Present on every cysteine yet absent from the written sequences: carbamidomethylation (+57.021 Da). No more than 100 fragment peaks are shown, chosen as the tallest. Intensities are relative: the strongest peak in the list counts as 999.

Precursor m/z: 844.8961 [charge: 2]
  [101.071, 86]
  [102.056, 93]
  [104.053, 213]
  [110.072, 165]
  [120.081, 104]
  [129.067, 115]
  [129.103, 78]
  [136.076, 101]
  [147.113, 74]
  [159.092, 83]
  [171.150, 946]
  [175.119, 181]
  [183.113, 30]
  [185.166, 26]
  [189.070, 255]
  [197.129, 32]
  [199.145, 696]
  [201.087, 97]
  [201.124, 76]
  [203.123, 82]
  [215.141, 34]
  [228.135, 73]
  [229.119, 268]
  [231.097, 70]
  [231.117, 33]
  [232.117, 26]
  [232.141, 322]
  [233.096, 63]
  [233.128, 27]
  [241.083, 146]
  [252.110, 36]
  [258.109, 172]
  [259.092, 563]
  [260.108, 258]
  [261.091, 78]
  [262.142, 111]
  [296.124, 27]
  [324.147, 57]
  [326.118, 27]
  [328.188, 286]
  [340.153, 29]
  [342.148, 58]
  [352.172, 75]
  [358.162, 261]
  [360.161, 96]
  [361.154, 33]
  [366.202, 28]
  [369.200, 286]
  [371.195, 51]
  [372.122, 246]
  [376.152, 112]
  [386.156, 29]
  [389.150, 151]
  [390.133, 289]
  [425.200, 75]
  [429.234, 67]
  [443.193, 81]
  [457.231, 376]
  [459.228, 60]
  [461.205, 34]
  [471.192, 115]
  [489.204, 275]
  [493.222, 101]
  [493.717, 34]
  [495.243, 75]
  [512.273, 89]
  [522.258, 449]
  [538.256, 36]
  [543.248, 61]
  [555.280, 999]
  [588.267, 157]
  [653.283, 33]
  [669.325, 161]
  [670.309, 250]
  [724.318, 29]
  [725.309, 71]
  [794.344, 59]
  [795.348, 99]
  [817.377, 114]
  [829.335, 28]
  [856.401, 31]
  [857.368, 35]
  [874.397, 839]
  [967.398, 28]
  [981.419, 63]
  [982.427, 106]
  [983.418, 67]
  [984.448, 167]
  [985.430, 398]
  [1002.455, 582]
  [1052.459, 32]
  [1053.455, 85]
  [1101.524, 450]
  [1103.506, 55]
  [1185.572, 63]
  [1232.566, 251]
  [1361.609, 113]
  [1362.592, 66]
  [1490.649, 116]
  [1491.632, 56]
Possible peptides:
#1 VVEEMVQGFDWHGR (prob. 99%)
Modified residues: none
Mass error: -0.0 ppm
Intensity explained: 75%
Bonds covered: 12 of 13
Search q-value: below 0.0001
Source protein: Uroporphyrinogen decarboxylase (NCU02771, Q7SE23)
Residues: 349-362
Taxon: Neurospora crassa
Precursor neutral mass: 1687.778 Da
Stretches of unproven order: none
Peak annotations: 101.071: Q immonium, 102.056: E immonium, 104.053: M immonium, 110.072: H immonium, 120.081: F immonium, 159.092: W immonium, 171.150: a(2), 175.119: y(1), 199.145: b(2), 201.124: int VE-CO, 203.123: int MV-CO, 228.135: int VQ, 229.119: int VE, 231.097: int EE-CO, 231.117: int MV, 232.141: y(2), 233.096: int EM-CO, 241.083: int EE-H2O, 259.092: int EE, 261.091: int EM, 324.147: int WH, 328.188: b(3), 340.153: int VEE-H2O, 342.148: int EMV-H2O, 352.172: y(3)-NH3, 358.162: int VEE, 360.161: int EMV, 369.200: y(3), 372.122: int EEM-H2O, 390.133: int EEM, 429.234: a(4), 457.231: b(4), 489.204: int VEEM, 493.222: y(8)-NH3²⁺, 538.256: y(4)-NH3, 555.280: y(4), 588.267: b(5), 653.283: y(5)-NH3, 669.325: b(6)-H2O, 670.309: y(5), 817.377: y(6), 857.368: y(7)-NH3, 874.397: y(7), 984.448: y(8)-H2O, 985.430: y(8)-NH3, 1002.455: y(8), 1101.524: y(9), 1232.566: y(10), 1361.609: y(11), 1490.649: y(12)

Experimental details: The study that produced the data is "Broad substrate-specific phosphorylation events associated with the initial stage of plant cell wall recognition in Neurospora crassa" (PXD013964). Organism: Neurospora crassa. Sample details: strain: FGSC 2489; genotype: wild type; medium: Vogel's salts, pre-grown on 2% sucrose; treatment: cellobiose; dose: 0.5%; time: 2 minute. For digestion, trypsin was used. These spectra were measured on Q Exactive.